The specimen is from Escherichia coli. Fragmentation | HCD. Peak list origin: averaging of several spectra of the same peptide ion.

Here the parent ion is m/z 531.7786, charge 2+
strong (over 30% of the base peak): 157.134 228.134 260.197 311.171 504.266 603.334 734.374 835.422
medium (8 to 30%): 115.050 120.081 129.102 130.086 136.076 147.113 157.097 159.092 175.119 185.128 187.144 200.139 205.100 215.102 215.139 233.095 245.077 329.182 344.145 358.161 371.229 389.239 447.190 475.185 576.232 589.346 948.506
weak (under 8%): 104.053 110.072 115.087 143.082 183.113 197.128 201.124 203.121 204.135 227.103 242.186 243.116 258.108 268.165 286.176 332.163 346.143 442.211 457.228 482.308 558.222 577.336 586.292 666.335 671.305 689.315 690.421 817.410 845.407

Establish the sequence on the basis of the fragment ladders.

Neutral precursor mass: 1061.543 Da, from m/z 531.7786 at charge 2+.

The y-ion series, read from the C-terminus, with a start of 19.018 (water plus a proton):
y1 147.113: +128.095 = K
y2 260.197: +113.084 = L/I
y3 389.239: +129.042 = E
y4 504.266: +115.027 = D
y5 603.334: +99.068 = V
y6 734.374: +131.040 = M
y7 835.422: +101.048 = T
y8 948.506: +113.084 = L/I
Mass difference, last y ion to MH+: 114.04 = possibly N, or G + G

With a proton (1.007) as the starting point, the b ladder from the N-terminus reads:
b 115.050: +114.043 = possibly N, or G + G
b 228.134: +113.084 = L/I
b 329.182: +101.048 = T

These steps get as far as [114.043 Da]LTMVDELK, leaving the gaps open. Mass does not tell L from I, so L stands for either.

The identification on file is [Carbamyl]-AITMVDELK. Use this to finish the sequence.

[Carbamyl]-A weighs 114.043, for the gap of 114.043.
Total: 1061.543 Da calculated, 1061.543 Da from the precursor.

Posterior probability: 0.99
Peak labels: {"y_1": 147.113, "y_2": 260.197, "y_3": 389.239, "y_4": 504.266, "y_5": 603.334, "y_6": 734.374, "y_7": 835.422, "y_8": 948.506, "b_1": 115.050, "b_2": 228.134, "b_3": 329.182, "y_1-H2O": 129.102, "y_1-NH3": 130.086, "y_2-H2O": 242.186, "y_3-H2O": 371.229, "y_7-H2O": 817.410, "b_3-H2O": 311.171, "b_4-H2O": 442.211, "a_2": 200.139, "internal IT-CO": 187.144, "internal IT-H2O": 197.128, "internal TM-CO": 205.100, "internal VD": 215.102, "internal IT": 215.139, "internal TM": 233.095, "internal DE": 245.077, "internal TMV": 332.163, "internal VDE": 344.145, "internal MVD": 346.143, "internal DEL": 358.161, "internal TMVD": 447.190, "internal VDEL": 457.228, "internal MVDE": 475.185, "imm M": 104.053}